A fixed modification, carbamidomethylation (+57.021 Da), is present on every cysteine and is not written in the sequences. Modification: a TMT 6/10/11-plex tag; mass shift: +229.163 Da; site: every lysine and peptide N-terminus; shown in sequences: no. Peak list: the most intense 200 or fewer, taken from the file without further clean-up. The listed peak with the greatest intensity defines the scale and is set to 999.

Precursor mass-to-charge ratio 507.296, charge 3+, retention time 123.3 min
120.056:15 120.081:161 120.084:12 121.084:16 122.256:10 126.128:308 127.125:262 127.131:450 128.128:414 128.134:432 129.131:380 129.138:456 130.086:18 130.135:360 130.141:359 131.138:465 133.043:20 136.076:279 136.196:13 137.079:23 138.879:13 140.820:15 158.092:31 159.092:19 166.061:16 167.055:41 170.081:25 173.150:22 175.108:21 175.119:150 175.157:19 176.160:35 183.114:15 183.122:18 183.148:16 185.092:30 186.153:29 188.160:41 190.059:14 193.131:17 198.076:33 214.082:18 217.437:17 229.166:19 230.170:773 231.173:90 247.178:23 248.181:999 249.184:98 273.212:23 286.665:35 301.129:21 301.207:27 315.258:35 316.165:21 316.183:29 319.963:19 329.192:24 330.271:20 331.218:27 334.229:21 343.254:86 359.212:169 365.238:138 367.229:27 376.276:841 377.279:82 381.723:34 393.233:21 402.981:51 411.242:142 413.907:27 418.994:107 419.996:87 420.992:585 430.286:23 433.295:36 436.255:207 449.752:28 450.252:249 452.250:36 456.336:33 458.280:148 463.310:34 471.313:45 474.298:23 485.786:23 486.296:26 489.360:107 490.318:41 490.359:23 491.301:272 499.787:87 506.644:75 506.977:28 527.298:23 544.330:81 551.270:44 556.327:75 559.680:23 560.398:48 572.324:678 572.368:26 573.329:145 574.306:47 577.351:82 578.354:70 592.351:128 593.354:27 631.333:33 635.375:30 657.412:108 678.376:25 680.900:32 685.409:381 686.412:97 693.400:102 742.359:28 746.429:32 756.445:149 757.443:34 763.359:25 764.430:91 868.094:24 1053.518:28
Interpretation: EVNLAATTDK (0.99)
Backbone bonds with an ion: 9 of 9; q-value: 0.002
Fragment matches: reporter ion = 126.128, reporter ion = 127.125, reporter ion = 127.131, reporter ion = 128.128, reporter ion = 128.134, reporter ion = 129.131, reporter ion = 129.138, reporter ion = 130.135, reporter ion = 130.141, reporter ion = 131.138, cleaved tag = 230.170, cleaved tag iso1 = 231.173, a1 = 331.218, b1 = 359.212, y1 = 376.276, y1 iso1 = 377.279, a2 = 430.286, b2 = 458.280, y2 = 491.301, a3 = 544.330, b3 = 572.324, b3 iso1 = 573.329, y3 = 592.351, y3 iso1 = 593.354, a4 = 657.412, b4 = 685.409, b4 iso1 = 686.412, y4 = 693.400, y5-H2O = 746.429, b5 = 756.445, b5 iso1 = 757.443, y5 = 764.430

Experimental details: Organism(s): Homo sapiens. Experimental condition: material: lung tissue; clinical group: never-smoker lung adenocarcinoma without EGFR or ALK alteration; extract: tryptic peptides, high-pH reversed-phase fraction, global proteome; fraction: 11. Protease for the digest: trypsin. Setup: Q Exactive, HCD.